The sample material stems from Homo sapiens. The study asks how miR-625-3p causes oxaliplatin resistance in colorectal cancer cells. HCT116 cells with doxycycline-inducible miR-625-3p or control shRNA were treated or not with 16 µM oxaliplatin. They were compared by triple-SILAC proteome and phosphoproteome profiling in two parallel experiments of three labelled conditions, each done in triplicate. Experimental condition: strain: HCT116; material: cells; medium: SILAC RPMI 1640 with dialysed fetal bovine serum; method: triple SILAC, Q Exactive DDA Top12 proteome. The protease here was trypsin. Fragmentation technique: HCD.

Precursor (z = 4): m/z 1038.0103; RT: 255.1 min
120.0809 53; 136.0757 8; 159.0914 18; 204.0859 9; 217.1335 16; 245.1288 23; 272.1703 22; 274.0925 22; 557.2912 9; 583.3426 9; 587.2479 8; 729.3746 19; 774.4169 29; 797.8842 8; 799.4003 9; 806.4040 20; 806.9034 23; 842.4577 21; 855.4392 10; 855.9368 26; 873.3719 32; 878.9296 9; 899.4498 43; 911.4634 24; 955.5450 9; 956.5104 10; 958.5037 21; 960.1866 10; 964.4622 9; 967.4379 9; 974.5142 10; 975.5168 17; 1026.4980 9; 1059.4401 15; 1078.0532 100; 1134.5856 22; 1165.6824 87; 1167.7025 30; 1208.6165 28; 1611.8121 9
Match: M[+15.9949]EPAGSQGVWGLDDFQFLPFIWGSSQLIDHPYLEPR
Match confidence: 0.90
Mods: oxidation on M1 | Chemical formula: C193H274N46O55S | Theoretical neutral mass: 4147.9778 Da | Matched intensity: 55% | From protein: Serine/threonine-protein phosphatase 2A activator (PTPA, Q15257) | Position in protein: 236-271 | Organism: Homo sapiens | Precursor neutral mass: 4148.012 Da
Annotated peaks: 120.0809: Imm-F, 136.0757: Imm-Y, 159.0914: Imm-W, 217.1335: internal PF-CO, 245.1288: internal PF, 272.1703: y2, 774.4169: y6, 797.8842: y14-NH3 2+, 806.4040: y14 2+, 806.9034: y14 2+ 13C, 873.3719: b9, 899.4498: y15 2+, 911.4634: y7, 1026.4980: y8, 1059.4401: b10, 1078.0532: y18 2+, 1134.5856: y19 2+, 1611.8121: y14